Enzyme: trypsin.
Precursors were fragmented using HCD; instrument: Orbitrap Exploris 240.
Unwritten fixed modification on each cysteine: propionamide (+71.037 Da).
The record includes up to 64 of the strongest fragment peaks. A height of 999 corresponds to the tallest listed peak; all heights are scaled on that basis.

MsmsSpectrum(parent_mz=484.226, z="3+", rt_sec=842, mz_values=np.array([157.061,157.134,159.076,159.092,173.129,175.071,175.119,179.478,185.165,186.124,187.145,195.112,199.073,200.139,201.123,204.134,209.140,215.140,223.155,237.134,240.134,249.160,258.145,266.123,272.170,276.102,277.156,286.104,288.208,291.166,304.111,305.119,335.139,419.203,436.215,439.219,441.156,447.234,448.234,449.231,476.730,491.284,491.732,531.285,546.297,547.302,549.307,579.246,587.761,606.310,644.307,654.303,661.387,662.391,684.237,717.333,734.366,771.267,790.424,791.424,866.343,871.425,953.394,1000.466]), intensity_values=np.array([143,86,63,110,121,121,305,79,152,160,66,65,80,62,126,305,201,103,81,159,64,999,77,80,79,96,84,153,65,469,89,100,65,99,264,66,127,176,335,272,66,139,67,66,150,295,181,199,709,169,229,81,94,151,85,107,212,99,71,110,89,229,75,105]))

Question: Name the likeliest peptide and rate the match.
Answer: YICEHQDSISGK
Assignment confidence: near certain
Alternative assignments: n/a

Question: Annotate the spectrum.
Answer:
173.13,internal-SI-CO
186.12,y(2)-H2O
201.12,internal-SI
204.13,y(2)
240.13,internal-ISG-H2O
249.16,a(2)
258.15,internal-ISG
266.12,internal-HQ
277.16,b(2)
291.17,y(3)
436.22,y(8) 2+
441.16,internal-CEH
491.28,y(5)
491.73,y(9)-H2O 2+
579.25,y(10)-NH3 2+
587.76,y(10) 2+
606.31,y(6)
644.31,y(11) 2+
717.33,y(7)-NH3
734.37,y(7)
871.43,y(8)
1000.47,y(9)

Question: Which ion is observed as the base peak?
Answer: m/z 249.160, ion a(2), the first 2 residues (YI), charge 1+, minus CO.

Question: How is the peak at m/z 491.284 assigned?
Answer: That peak, m/z 491.284, is y(5): the last 5 residues (SISGK), charge 1+.

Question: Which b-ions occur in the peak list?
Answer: b2.

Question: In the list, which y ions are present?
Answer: y2, y3, y5, y6, y7, y8, y9, y10 and y11.